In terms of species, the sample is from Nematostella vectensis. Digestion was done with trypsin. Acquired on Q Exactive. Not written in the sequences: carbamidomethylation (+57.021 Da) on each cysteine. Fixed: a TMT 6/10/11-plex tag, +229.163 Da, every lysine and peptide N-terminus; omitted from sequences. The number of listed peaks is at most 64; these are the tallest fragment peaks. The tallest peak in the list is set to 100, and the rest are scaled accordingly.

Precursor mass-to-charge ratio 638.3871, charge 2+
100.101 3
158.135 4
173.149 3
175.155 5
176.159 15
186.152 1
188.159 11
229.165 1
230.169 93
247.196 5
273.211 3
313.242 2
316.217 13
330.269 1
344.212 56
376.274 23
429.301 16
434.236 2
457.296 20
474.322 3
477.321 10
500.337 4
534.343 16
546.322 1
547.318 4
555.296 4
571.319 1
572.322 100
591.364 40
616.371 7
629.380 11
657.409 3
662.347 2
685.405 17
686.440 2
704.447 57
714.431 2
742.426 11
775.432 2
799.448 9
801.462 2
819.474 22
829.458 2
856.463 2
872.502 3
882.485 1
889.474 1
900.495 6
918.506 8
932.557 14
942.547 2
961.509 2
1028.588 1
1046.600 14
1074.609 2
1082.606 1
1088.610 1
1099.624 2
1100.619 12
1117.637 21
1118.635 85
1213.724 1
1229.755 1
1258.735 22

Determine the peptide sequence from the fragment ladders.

The uncharged mass of the precursor at m/z 638.3871 (2+) is 1274.760 Da.

Reading the y ions from the C-terminus, with water plus a proton (19.018) as the start:
y1 376.274: +357.256 = K(+229.16)
y2 477.321: +101.047 = T
y3 534.343: +57.022 = G
y4 591.364: +57.021 = G
y5 704.447: +113.083 = L/I
y6 819.474: +115.027 = D
y7 932.557: +113.083 = L/I
End of the y ladder to MH+: 343.21 = N with the terminal +229.16

We read the b series from the N-terminus, starting from a proton (1.007):
b1 344.212: +343.205 = N with the terminal +229.16
b2 457.296: +113.084 = L/I
b3 572.322: +115.026 = D
b4 685.405: +113.083 = L/I
b5 742.426: +57.021 = G
b6 799.448: +57.022 = G
b7 900.495: +101.047 = T
The whole peptide (MH+ - H2O) lies 357.26 above the last b ion, matching K(+229.16)

The sequence assigned to this spectrum is NLDLGGTK, and its computed mass is 1274.760 Da. Telling L from I takes more than these masses.

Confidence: 99%
Peak assignments:
ion	m/z
y1	376.274
y2	477.321
y3	534.343
y4	591.364
y5	704.447
y6	819.474
y7	932.557
b1	344.212
b2	457.296
b3	572.322
b4	685.405
b5	742.426
b6	799.448
b7	900.495
y5-H2O	686.440
y6-H2O	801.462
b3-NH3	555.296
b7-H2O	882.485
a1	316.217
a2	429.301
a4	657.409
a5	714.431
a7	872.502
prec-H2O++	629.380
tag ion	230.169